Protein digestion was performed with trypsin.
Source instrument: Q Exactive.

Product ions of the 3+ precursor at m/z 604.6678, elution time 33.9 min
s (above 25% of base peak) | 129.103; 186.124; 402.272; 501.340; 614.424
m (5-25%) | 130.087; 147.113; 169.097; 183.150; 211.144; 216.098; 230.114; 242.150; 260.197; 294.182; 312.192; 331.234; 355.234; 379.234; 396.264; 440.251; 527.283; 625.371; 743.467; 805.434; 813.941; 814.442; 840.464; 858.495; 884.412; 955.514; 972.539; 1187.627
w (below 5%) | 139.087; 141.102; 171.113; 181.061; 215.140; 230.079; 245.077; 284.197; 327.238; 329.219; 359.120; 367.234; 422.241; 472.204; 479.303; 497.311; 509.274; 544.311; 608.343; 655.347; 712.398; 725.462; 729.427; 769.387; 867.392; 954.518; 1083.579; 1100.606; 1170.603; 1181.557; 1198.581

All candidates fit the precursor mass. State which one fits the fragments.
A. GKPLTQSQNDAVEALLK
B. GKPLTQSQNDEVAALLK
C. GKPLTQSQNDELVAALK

Best fit: C

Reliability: 99%
Fragment annotation: 147.113 y1, 260.197 y2, 331.234 y3, 402.272 y4, 501.340 y5, 614.424 y6, 743.467 y7, 858.495 y8, 972.539 y9, 1100.606 y10, 1187.627 y11, 813.941 y15++, 186.124 b2, 396.264 b4, 497.311 b5, 625.371 b6, 712.398 b7, 840.464 b8, 1198.581 b11, 129.103 y1-H2O, 130.087 y1-NH3, 725.462 y7-H2O, 955.514 y9-NH3, 1083.579 y10-NH3, 1170.603 y11-NH3, 805.434 y15-NH3++, 169.097 b2-NH3, 379.234 b4-NH3, 479.303 b5-H2O, 608.343 b6-NH3, 171.113 internal VA, 183.150 internal PL-CO, 211.144 internal PL, 215.140 internal LT, 216.098 internal QS, 230.079 internal ND, 230.114 internal TQ, 242.150 internal VAA, 245.077 internal DE, 284.197 internal LVA, 294.182 internal PLT-H2O, 312.192 internal PLT, 355.234 internal LVAA, 359.120 internal NDE, 440.251 internal PLTQ, 472.204 internal NDEL, 527.283 internal PLTQS, 655.347 internal PLTQSQ, 814.442 y15++ isotope